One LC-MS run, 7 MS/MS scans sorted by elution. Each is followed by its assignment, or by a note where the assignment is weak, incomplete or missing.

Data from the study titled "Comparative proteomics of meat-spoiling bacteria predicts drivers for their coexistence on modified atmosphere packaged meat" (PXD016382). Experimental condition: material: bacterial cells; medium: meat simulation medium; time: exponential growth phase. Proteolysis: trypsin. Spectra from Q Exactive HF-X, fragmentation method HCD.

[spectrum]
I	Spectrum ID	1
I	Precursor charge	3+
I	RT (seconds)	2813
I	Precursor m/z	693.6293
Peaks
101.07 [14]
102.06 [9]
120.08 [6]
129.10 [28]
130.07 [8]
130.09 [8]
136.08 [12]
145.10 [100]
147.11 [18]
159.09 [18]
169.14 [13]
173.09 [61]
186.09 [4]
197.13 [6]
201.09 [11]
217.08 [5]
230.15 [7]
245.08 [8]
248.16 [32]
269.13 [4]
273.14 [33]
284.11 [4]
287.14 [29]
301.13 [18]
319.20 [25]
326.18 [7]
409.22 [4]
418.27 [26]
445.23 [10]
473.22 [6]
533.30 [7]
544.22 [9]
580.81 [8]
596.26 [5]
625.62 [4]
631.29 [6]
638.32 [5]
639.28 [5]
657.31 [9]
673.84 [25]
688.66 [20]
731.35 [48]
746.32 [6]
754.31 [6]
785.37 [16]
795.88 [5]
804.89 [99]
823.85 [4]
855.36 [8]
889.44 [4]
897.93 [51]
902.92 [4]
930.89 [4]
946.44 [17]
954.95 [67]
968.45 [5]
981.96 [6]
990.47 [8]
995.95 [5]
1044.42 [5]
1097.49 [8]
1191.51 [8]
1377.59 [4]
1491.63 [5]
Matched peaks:
| m/z | ion |
|---|---|
| 217.08 | b2 +TD |
| 173.09 | b3²⁺ +K |
| 930.89 | b15²⁺ |
| 201.09 | y2-H2O |
| 120.08 | F immonium |
| 136.08 | Y immonium |
| 159.09 | W immonium |
Proposed sequence: TDKPSGEM[Oxidation]YHFSWYDEA, 60%

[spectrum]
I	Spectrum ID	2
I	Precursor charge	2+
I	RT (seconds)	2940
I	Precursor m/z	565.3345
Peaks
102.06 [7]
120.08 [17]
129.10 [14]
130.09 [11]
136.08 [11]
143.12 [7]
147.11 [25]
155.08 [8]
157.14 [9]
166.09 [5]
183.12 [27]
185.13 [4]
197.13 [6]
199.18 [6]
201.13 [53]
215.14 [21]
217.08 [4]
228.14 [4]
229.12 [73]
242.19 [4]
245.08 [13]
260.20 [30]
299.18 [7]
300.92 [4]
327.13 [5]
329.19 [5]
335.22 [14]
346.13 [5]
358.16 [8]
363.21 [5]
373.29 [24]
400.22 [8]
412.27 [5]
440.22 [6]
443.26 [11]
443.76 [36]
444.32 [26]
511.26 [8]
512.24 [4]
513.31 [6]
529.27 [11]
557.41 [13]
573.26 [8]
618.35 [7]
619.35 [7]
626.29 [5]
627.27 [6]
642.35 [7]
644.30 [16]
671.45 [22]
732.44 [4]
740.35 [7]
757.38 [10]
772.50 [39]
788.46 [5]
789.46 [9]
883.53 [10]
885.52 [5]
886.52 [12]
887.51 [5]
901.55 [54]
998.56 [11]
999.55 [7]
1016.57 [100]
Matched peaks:
| m/z | ion |
|---|---|
| 147.11 | y1 +K |
| 260.20 | y2 +L |
| 373.29 | y3 +I |
| 444.32 | y4 +A |
| 557.41 | y5 +L |
| 671.45 | y6 +N |
| 772.50 | y7 +T |
| 901.55 | y8 +E |
| 1016.57 | y9 +D |
| 229.12 | b2 +ID |
| 358.16 | b3 +E |
| 573.26 | b5 +TN |
| 757.38 | b7 +LA |
| 129.10 | y1-H2O |
| 130.09 | y1-NH3 |
| 242.19 | y2-H2O |
| 883.53 | y8-H2O |
| 998.56 | y9-H2O |
| 999.55 | y9-NH3 |
| 740.35 | b7-NH3 |
| 201.13 | a2 |
| 157.14 | internal LA-CO |
| 185.13 | internal LA |
| 217.08 | internal DE-CO |
| 228.14 | internal NL |
| 245.08 | internal DE |
| 299.18 | internal NLA |
| 329.19 | internal TNL |
| 346.13 | internal DET |
| 400.22 | internal TNLA |
| 102.06 | E immonium |
Proposed sequence: IDETNLAILK, 99%

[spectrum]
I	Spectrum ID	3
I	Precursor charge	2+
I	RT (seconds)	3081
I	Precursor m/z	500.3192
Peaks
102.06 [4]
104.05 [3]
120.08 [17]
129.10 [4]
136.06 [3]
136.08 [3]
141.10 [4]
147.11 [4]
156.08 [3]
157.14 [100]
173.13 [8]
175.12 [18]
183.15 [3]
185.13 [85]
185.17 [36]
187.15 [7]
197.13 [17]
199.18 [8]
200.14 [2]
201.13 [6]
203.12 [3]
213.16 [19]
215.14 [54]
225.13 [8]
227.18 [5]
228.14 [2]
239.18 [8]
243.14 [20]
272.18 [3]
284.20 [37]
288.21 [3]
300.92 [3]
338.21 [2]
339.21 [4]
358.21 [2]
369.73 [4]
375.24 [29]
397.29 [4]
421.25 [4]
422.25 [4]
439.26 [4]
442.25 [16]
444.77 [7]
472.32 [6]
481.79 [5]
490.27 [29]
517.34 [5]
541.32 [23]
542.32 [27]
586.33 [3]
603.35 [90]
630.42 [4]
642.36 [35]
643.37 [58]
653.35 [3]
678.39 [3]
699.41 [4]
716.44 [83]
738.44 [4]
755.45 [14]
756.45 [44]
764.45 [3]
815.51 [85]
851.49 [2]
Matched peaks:
| m/z | ion |
|---|---|
| 175.12 | y1 +R |
| 288.21 | y2 +I |
| 375.24 | y3 +S |
| 490.27 | y4 +D |
| 603.35 | y5 +I |
| 716.44 | y6 +I |
| 815.51 | y7 +V |
| 185.13 | b2 +AI |
| 284.20 | b3 +V |
| 397.29 | b4 +I |
| 358.21 | y3-NH3 |
| 586.33 | y5-NH3 |
| 699.41 | y6-NH3 |
| 157.14 | a2 |
| 173.13 | internal SI-CO |
| 185.17 | internal IV-CO |
| 199.18 | internal II-CO |
| 201.13 | internal SI |
| 213.16 | internal IV |
| 227.18 | internal II |
Proposed sequence: AIVIIDSIR, 99%

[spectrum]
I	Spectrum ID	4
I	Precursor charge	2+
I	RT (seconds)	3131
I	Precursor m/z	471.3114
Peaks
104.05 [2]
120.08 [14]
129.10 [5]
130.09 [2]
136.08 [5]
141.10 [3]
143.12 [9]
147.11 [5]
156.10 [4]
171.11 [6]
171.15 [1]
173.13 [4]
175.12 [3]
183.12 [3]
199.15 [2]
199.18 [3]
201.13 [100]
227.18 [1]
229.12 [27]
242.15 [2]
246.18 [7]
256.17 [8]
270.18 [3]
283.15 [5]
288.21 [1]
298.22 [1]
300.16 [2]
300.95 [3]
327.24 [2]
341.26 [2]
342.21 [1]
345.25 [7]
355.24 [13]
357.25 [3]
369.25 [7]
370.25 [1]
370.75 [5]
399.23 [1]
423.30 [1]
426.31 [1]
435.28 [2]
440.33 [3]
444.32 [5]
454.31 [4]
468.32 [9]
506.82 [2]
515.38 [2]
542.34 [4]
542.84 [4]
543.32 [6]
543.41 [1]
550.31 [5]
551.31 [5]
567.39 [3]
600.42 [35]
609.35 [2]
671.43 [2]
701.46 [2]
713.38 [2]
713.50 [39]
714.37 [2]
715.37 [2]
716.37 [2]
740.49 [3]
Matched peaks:
| m/z | ion |
|---|---|
| 147.11 | y1 +K |
| 246.18 | y2 +V |
| 345.25 | y3 +V |
| 444.32 | y4 +V |
| 600.42 | y6 +GV |
| 713.50 | y7 +I |
| 357.25 | y7²⁺ |
| 229.12 | b2 +DI |
| 342.21 | b3 +I |
| 399.23 | b4 +G |
| 129.10 | y1-H2O |
| 130.09 | y1-NH3 |
| 327.24 | y3-H2O |
| 426.31 | y4-H2O |
| 201.13 | a2 |
| 143.12 | internal IG-CO |
| 171.11 | internal IG |
| 171.15 | internal VV-CO |
| 199.15 | internal VV |
| 199.18 | internal II-CO |
| 227.18 | internal II |
| 256.17 | internal GVV |
| 270.18 | internal IGV |
| 298.22 | internal VVV |
| 355.24 | internal GVVV |
| 369.25 | internal IGVV |
Proposed sequence: DIIGVVVVK, 99%

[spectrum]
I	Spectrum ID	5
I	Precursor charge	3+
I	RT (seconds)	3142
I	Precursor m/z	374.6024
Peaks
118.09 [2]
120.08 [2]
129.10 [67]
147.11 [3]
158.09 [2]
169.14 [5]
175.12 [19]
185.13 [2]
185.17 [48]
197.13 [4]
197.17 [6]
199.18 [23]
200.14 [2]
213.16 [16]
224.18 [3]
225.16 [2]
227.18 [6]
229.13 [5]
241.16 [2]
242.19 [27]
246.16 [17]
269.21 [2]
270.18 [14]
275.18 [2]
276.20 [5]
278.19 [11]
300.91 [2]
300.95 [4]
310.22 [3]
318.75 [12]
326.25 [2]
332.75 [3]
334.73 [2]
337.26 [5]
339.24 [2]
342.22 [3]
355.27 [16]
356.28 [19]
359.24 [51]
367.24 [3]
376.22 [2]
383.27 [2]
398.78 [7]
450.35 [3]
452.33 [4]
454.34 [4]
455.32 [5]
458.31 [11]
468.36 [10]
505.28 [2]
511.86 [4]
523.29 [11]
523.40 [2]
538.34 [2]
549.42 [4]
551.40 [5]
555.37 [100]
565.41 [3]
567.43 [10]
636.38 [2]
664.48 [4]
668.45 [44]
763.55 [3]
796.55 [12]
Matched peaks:
| m/z | ion |
|---|---|
| 175.12 | y1 +R |
| 246.16 | y2 +A |
| 359.24 | y3 +I |
| 458.31 | y4 +V |
| 555.37 | y5 +P |
| 278.19 | y5²⁺ |
| 668.45 | y6 +L |
| 334.73 | y6²⁺ |
| 796.55 | y7 +K |
| 398.78 | y7²⁺ |
| 455.32 | y8²⁺ +L |
| 511.86 | y9²⁺ +L |
| 213.16 | b2 +VL |
| 326.25 | b3 +L |
| 454.34 | b4 +K |
| 567.43 | b5 +L |
| 664.48 | b6 +P |
| 332.75 | b6²⁺ |
| 763.55 | b7 +V |
| 158.09 | y1-NH3 |
| 229.13 | y2-NH3 |
| 342.22 | y3-NH3 |
| 538.34 | y5-NH3 |
| 549.42 | b5-H2O |
| 185.17 | a2 |
| 169.14 | internal PV-CO |
| 185.13 | internal IA |
| 197.13 | internal PV |
| 199.18 | internal LL-CO |
| 227.18 | internal LL |
| 242.19 | internal LK |
| 310.22 | internal LPV |
| 339.24 | internal KLP |
| 355.27 | internal LLK |
| 452.33 | internal LKLP |
| 468.36 | internal LLKL |
Proposed sequence: VLLKLPVIAR, 99%

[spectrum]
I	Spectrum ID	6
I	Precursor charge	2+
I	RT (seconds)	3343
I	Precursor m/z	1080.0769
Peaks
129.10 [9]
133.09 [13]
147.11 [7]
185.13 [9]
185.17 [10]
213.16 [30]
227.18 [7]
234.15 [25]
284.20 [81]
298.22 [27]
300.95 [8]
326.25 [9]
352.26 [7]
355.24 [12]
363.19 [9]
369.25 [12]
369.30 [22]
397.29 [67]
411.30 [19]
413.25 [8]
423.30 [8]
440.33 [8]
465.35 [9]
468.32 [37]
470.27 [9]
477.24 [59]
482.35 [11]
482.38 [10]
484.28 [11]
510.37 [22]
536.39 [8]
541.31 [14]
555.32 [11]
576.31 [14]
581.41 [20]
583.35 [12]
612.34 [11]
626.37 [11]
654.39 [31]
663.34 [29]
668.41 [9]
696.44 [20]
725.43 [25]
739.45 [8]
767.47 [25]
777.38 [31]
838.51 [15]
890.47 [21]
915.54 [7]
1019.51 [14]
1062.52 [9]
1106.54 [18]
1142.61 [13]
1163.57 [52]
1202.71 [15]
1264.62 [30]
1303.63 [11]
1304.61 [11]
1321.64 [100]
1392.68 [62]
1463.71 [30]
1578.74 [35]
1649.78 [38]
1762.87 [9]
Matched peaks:
| m/z | ion |
|---|---|
| 147.11 | y1 +K |
| 234.15 | y2 +S |
| 363.19 | y3 +E |
| 477.24 | y4 +N |
| 576.31 | y5 +V |
| 663.34 | y6 +S |
| 777.38 | y7 +N |
| 890.47 | y8 +L |
| 1019.51 | y9 +E |
| 1106.54 | y10 +S |
| 1163.57 | y11 +G |
| 1264.62 | y12 +T |
| 1321.64 | y13 +G |
| 1392.68 | y14 +A |
| 1463.71 | y15 +A |
| 1578.74 | y16 +D |
| 1649.78 | y17 +A |
| 1762.87 | y18 +L |
| 213.16 | b2 +VL |
| 284.20 | b3 +A |
| 397.29 | b4 +L |
| 510.37 | b5 +L |
| 581.41 | b6 +A |
| 696.44 | b7 +D |
| 767.47 | b8 +A |
| 838.51 | b9 +A |
| 129.10 | y1-H2O |
| 1303.63 | y13-H2O |
| 1304.61 | y13-NH3 |
| 185.17 | a2 |
| 482.38 | a5 |
| 185.13 | internal LA |
| 227.18 | internal LL |
| 298.22 | internal LAL |
| 369.25 | internal ALLA |
| 411.30 | internal LALL |
| 413.25 | internal LLAD |
Proposed sequence: VLALLADAAGTGSELNSVNESK, 99%

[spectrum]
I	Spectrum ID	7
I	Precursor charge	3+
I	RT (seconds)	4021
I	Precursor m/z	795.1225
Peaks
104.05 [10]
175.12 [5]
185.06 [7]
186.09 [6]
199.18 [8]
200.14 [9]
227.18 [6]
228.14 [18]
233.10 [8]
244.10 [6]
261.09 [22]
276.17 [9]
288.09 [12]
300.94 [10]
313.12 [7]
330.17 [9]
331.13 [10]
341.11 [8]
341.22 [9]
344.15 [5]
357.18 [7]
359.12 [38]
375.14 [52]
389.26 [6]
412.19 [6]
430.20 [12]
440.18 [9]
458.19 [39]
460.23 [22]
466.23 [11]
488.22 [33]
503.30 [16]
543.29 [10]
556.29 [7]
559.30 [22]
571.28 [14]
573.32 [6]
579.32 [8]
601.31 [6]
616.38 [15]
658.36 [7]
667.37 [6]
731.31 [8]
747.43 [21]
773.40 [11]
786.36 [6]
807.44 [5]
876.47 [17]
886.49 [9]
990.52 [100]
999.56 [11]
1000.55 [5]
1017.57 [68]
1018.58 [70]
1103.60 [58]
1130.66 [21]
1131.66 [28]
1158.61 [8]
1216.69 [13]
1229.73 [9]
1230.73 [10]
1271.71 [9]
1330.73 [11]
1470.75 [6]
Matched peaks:
| m/z | ion |
|---|---|
| 559.30 | y5 |
| 658.36 | y6 +V |
| 773.40 | y7 +D |
| 886.49 | y8 +I |
| 999.56 | y9 +I |
| 227.18 | b2 +LL |
| 1158.61 | b10 |
| 1271.71 | b11 +I |
| 199.18 | a2 |
| 104.05 | M immonium |
Proposed sequence: LLDPIKESFDIIIIDVPPMSK, 90%
Likely also present: MENLINEMLNLTR, charge 2, m/z 795.91; its peaks: y1 175.12, b2 261.09, y2 276.17, b3 375.14, y3 389.26, b4 488.22, y4 503.30, b5 601.31, y5 616.38, y6 747.43, y7 876.47, y8 990.52, y9 1103.60, y10 1216.69, y11 1330.73